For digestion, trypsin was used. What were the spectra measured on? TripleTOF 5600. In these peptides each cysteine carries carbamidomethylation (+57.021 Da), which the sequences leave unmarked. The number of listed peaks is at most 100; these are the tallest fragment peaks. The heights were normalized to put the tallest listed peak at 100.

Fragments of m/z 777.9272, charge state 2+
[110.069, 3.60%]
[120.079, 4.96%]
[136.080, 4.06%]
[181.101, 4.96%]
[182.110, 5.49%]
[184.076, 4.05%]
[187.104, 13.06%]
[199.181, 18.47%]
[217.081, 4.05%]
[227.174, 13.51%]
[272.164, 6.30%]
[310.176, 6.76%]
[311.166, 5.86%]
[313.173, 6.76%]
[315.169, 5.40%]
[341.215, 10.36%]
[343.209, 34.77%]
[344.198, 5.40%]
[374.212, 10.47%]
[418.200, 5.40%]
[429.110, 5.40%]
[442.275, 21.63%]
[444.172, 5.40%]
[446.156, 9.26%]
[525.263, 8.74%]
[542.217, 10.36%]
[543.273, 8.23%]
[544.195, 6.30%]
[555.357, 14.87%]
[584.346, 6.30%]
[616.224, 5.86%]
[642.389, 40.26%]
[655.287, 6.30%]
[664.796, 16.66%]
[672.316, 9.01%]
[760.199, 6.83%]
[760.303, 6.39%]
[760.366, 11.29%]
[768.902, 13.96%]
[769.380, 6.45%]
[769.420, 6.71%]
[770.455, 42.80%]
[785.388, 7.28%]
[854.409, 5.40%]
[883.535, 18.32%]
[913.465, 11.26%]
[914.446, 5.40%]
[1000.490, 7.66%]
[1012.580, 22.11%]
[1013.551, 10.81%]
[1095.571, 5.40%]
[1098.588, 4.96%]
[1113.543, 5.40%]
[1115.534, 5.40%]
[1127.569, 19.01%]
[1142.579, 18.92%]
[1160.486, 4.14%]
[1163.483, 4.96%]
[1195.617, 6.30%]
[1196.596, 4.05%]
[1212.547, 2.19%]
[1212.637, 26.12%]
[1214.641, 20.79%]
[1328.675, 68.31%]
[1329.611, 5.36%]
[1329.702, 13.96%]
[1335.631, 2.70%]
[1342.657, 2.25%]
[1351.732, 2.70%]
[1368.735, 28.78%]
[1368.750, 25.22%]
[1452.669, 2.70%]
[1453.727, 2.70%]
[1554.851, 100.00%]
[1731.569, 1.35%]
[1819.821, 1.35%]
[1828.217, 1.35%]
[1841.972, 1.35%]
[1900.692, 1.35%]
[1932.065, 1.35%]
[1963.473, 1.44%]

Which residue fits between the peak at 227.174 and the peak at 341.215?
Gap 114.041: asparagine (N), residue mass 114.043.

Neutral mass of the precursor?
1553.840 Da, from (m/z − 1.00728) × 2.

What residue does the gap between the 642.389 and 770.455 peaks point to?
The peaks are 128.066 apart, matching glutamine (Q) with residue mass 128.059.

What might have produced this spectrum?
IINSDEIQSIVRPA (confident, 99%)

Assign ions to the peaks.
1554.851 is p; 1328.675 is y12; 770.455 is y7; 642.389 is y6; 343.209 is y3; 1212.637 is b11; 1368.750 is b12; 1012.580 is y9; 442.275 is y4; 1214.641 is y11; 199.181 is a2; 883.535 is y8; 555.357 is y5; 227.174 is b2; 187.104 is y2; 913.465 is b8; 341.215 is b3; 672.316 is b6; 525.263 is b5-H2O; 543.273 is b5; 1000.490 is b9; 785.388 is b7; 769.420 is p-NH3 2+; 655.287 is b6-NH3; 1195.617 is b11-NH3; 1095.571 is b10-H2O; 1351.732 is b12-NH3

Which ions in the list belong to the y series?
y2, y3, y4, y5, y6, y7, y8, y9, y11 and y12.

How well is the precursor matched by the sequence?
Expected m/z 777.9279; deviation -0.9 ppm.

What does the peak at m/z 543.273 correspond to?
Identity of m/z 543.273: b5 - the first 5 residues (IINSD), charge 1+.